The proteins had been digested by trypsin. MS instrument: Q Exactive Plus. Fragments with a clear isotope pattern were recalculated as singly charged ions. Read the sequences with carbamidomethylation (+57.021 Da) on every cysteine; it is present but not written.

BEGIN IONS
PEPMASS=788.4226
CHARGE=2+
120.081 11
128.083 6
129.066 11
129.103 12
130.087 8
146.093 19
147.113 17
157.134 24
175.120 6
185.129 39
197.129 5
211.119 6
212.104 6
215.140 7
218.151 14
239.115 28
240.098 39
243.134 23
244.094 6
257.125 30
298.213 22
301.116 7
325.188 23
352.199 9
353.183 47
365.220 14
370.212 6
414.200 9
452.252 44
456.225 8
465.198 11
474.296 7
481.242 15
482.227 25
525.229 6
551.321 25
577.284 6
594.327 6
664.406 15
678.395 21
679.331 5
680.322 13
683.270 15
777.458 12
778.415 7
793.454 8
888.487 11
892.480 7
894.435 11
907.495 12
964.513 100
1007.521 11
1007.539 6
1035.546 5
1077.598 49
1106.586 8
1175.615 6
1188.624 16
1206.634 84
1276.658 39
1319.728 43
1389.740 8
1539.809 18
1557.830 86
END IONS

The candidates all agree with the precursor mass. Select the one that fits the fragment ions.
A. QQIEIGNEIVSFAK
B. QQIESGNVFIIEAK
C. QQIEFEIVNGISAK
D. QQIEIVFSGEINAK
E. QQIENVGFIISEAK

Answer: A (QQIEIGNEIVSFAK). Matched b and y ions: 14 for A, 7 for B, 7 for C, 8 for D and 7 for E.

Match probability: 0.99
Peaks accounted for: 120.081 = Imm-F, 129.103 = y1-H2O, 130.087 = y1-NH3, 147.113 = y1, 215.140 = internal IE-CO, 218.151 = y2, 239.115 = b2-H2O, 240.098 = b2-NH3, 243.134 = internal IE, 244.094 = internal NE, 257.125 = b2, 301.116 = internal GNE, 352.199 = b3-H2O, 353.183 = b3-NH3, 365.220 = y3, 370.212 = b3, 414.200 = internal EIGN, 452.252 = y4, 481.242 = b4-H2O, 482.227 = b4-NH3, 551.321 = y5, 594.327 = b5-H2O, 664.406 = y6, 793.454 = y7, 894.435 = b8-H2O, 907.495 = y8, 964.513 = y9, 1007.521 = b9-H2O, 1077.598 = y10, 1106.586 = b10-H2O, 1188.624 = y11-H2O, 1206.634 = y11, 1319.728 = y12